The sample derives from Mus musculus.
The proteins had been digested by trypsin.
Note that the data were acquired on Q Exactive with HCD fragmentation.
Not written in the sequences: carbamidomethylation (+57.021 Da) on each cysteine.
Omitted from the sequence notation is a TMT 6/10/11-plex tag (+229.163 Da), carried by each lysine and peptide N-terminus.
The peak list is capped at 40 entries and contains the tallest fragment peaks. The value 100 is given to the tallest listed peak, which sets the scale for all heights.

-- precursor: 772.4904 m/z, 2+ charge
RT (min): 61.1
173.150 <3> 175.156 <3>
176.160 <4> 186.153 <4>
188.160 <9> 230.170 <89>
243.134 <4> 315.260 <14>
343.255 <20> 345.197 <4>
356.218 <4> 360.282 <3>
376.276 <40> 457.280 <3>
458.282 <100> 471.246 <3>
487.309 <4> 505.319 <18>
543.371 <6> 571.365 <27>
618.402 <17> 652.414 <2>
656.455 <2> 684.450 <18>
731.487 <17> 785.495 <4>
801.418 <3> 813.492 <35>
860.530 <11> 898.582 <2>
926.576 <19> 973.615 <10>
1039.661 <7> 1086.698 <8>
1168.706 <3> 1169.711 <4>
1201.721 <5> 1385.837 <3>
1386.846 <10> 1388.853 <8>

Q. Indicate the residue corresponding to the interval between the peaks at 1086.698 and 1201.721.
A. Here the gap is 115.023, a match for aspartate (D) with its residue mass of 115.027.

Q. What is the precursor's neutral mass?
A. Subtract 1.00728 from the m/z and multiply the result by 2: 1542.966 Da.

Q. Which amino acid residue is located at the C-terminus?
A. Residue: lysine (K).

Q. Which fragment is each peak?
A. y(1)+ at 376.276; y(2)+ at 505.319; y(3)+ at 618.402; y(4)+ at 731.487; y(5)+ at 860.530; y(6)+ at 973.615; y(6)++ at 487.309; y(7)+ at 1086.698; y(8)+ at 1201.721; b(1)+ at 343.255; b(2)+ at 458.282; b(3)+ at 571.365; b(4)+ at 684.450; b(5)+ at 813.492; b(6)+ at 926.576; b(7)+ at 1039.661; b(8)+ at 1168.706; a(1)+ at 315.260; a(3)+ at 543.371; a(4)+ at 656.455; a(5)+ at 785.495; a(6)+ at 898.582; internal LE at 243.134; internal ILE at 356.218; internal DILE at 471.246; cleaved tag at 230.170; b(8)+ 13C at 1169.711

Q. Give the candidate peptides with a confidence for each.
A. LDILELLEK - high, 99%

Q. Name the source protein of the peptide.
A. Origin recognition complex subunit 4 (Orc4, O88708), residues 193 to 201 (not unique: other genes encoding it, 1).

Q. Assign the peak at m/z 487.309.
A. The peak at m/z 487.309 is assigned to y(6)++, which represents the last 6 residues (LELLEK), charge 2+.